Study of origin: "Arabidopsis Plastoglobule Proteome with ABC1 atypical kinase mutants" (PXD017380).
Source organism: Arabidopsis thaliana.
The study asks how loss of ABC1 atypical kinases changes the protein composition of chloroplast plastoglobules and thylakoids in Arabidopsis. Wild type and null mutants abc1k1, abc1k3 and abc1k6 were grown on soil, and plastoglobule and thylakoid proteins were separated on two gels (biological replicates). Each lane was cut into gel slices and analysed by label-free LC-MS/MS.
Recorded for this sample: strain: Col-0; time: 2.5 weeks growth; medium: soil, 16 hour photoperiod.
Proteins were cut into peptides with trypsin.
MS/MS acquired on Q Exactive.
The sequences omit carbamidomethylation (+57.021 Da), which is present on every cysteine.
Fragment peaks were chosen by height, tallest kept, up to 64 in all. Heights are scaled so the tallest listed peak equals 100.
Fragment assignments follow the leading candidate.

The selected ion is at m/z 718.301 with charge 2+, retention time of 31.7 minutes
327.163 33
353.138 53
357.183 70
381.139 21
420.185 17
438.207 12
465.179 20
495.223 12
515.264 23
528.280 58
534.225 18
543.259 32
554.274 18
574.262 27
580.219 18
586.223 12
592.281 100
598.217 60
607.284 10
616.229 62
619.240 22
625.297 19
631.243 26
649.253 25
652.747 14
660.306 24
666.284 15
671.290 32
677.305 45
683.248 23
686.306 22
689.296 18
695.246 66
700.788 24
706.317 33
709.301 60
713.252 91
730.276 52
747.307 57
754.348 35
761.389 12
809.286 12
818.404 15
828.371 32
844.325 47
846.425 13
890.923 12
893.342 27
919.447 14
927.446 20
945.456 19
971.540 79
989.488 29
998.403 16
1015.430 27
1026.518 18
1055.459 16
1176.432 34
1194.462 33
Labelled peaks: a3 = 353.14, b3 = 381.14, y4-18 = 420.19, y4 = 438.21, y5 = 495.22, y6-64 = 528.28, y6-18 = 574.26, y6 = 592.28, y11-18^2+ = 652.75, precursor-64^2+ = 686.31, y7-17 = 689.30, y7 = 706.32, precursor-18^2+ = 709.30, b5-17 = 713.25, b5 = 730.28, b6 = 844.33, b8 = 998.40, y9 = 1055.46, y10-18 = 1176.43, y10 = 1194.46
Top candidate: LQDWYNPGSM[+15.9949]GK, carrying an aluminium ion in place of three protons (+23.958 Da) at an undetermined site
Chance of being right: 0.80
Alternative assignments: LQDWYNP[+15.9949]GSMGK plus an aluminium ion in place of three protons (+23.958 Da), site not determined [0.10]